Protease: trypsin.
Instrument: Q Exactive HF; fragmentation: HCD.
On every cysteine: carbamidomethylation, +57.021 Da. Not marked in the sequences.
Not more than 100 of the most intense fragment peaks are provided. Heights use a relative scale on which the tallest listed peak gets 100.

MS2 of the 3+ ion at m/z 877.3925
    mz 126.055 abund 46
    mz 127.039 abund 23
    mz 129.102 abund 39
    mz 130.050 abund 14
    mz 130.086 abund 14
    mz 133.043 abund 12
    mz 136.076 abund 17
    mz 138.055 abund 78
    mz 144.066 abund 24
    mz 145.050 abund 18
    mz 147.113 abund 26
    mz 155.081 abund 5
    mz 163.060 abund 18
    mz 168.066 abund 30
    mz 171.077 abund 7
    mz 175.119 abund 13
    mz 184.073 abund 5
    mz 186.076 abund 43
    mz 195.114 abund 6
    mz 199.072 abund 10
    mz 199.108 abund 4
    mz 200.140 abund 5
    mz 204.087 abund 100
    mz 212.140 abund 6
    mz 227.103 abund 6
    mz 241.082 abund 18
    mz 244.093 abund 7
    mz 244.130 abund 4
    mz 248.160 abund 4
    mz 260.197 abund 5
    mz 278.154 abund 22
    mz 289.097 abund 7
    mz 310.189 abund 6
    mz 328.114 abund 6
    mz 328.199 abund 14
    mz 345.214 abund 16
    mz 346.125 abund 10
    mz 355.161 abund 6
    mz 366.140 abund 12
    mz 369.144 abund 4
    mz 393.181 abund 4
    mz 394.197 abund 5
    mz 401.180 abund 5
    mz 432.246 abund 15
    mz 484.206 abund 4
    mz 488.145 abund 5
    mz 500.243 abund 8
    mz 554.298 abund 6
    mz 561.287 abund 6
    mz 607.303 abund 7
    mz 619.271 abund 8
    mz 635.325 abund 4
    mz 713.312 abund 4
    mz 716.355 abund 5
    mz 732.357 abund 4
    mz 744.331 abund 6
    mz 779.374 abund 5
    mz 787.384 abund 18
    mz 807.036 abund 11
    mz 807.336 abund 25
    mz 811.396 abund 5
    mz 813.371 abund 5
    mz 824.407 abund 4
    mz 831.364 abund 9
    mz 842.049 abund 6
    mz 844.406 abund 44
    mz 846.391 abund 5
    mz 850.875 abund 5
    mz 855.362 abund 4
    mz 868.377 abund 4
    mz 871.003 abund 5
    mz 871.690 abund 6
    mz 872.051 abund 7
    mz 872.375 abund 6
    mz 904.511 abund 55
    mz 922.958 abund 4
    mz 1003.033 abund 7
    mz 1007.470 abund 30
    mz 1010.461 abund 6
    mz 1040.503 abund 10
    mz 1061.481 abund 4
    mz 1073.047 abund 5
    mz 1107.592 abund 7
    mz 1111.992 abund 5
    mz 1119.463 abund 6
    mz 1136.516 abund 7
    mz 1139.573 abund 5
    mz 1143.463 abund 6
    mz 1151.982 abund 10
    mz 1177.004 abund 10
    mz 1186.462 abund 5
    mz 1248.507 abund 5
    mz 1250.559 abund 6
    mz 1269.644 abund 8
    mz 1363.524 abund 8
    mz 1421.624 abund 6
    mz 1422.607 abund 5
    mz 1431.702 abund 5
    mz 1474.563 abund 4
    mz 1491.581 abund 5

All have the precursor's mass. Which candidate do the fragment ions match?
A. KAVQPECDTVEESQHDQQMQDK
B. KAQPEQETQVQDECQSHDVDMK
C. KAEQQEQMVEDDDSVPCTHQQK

Chosen: B (KAQPEQETQVQDECQSHDVDMK).

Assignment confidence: very high
Fragment annotation: y_1-H2O at 129.102 | y_1 at 147.113 | y_2 at 278.154 | b_3 at 328.199 | y_1-NH3 at 130.086 | C(cam) immonium at 133.043 | b_9 at 1040.503 | y_19++ at 1151.982 | b_20++ at 1177.004 | y_7 at 831.364 | y_11 at 1363.524 | y_9 at 1119.463 | b_10-H2O++ at 561.287 | b_3-H2O at 310.189 | y_6 at 744.331 | y_19-NH3++ at 1143.463 | b_5 at 554.298 | y_12 at 1491.581 | b_2 at 200.140 | b_7 at 811.396 | y_10 at 1248.507 | b_10 at 1139.573 | y_3 at 393.181 | y_12-NH3 at 1474.563